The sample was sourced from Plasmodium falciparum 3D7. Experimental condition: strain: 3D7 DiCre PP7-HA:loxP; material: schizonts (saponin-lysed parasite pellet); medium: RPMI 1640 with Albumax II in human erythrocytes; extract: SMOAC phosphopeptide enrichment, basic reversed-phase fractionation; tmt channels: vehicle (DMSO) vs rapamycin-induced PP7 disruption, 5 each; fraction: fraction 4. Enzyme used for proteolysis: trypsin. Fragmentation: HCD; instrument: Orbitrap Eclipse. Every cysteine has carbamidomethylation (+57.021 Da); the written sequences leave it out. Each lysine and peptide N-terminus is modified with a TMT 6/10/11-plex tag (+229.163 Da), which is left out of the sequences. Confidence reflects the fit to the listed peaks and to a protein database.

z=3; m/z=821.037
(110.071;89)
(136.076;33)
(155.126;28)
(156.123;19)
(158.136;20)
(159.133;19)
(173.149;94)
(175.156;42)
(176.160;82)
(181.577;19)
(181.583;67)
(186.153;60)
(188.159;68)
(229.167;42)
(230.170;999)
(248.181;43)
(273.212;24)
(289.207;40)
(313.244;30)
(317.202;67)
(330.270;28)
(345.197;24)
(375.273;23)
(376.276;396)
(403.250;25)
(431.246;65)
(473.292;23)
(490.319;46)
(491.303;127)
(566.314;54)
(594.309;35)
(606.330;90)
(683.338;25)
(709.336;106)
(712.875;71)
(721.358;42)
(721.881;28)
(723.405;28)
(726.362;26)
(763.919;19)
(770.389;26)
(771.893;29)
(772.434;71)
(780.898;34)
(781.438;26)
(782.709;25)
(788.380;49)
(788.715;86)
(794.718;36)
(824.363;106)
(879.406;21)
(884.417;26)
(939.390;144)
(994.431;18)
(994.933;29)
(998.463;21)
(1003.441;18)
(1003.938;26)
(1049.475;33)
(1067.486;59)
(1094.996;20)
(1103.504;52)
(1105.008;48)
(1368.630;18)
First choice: SNYDDDKS[+79.9663]NYDDDK, 0.99
Modified residues: phosphorylation on S8; Elemental formula: C92[13C]12H157N21[15N]3O42P; Intensity explained: 66%; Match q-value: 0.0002; Protein: CPSF (Cleavage and polyadenylation specific factor), subunit A, putative (PF3D7_0317700, O77380); Organism: Plasmodium falciparum; Precursor neutral mass: 2460.089 Da
Assigned peaks:
376.276 → y1
491.303 → y2
606.330 → y3
721.358 → y4
884.417 → y5
998.463 → y6
317.202 → b1
431.246 → b2
594.309 → b3
709.336 → b4
824.363 → b5
939.390 → b6
473.292 → y2-18
1067.486 → y7-98
712.875 → y8-98^2
770.389 → y9-98^2
683.338 → b8-98^2
879.406 → b11-98^2
994.431 → b13-98^2
289.207 → a1
403.250 → a2
566.314 → a3
788.380 → parent-98^3
136.076 → immonium Y
230.170 → intact tag
788.715 → parent-98^3 iso1
994.933 → b13-98^2 iso1